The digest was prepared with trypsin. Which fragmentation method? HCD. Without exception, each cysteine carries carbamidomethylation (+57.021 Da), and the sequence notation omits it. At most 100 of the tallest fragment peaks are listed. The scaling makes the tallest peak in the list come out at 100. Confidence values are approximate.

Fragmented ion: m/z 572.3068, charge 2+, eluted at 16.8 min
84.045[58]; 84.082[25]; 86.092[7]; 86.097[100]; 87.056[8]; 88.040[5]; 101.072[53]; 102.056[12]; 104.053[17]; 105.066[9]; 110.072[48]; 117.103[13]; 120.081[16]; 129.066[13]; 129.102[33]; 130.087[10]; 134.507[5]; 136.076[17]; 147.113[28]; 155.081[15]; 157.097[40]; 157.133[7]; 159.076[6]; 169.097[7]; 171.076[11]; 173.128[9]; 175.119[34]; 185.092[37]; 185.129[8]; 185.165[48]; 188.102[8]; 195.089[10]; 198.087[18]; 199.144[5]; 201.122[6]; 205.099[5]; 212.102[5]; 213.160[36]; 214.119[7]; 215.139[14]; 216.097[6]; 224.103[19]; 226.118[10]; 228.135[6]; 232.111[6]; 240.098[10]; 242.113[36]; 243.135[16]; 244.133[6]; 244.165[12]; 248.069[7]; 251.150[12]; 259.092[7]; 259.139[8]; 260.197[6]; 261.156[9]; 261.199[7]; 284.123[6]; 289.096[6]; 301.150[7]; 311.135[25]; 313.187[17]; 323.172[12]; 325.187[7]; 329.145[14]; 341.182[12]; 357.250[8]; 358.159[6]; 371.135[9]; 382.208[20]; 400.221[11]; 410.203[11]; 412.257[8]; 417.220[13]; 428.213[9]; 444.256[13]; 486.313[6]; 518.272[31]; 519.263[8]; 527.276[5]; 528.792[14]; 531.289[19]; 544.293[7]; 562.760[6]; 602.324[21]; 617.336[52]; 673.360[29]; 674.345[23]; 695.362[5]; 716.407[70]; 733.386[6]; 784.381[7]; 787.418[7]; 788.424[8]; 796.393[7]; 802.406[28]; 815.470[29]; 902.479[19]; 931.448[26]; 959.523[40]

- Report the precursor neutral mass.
  Multiplying (m/z − 1.00728) by 2 gives a neutral mass of 1142.599 Da.

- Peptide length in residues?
  12 residues.

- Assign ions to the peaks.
  175.119	y1+
417.220	y4+
518.272	y5+
617.336	y6+
716.407	y7+
815.470	y8+
959.523	y10+
528.792	y11++
185.092	b2+
242.113	b3+
329.145	b4+
428.213	b5+
224.103	b3-H2O+
311.135	b4-H2O+
410.203	b5-H2O+
157.097	a2+
214.119	a3+
301.150	a4+
400.221	a5+
341.182	internal PGSV
87.056	imm. N

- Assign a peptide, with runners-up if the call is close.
    SPGSVVVTGANR, probability 0.90

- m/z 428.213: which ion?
  For m/z 428.213, the assignment is b5+: the first 5 residues (SPGSV), charge 1+.

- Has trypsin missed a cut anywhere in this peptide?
  There are none.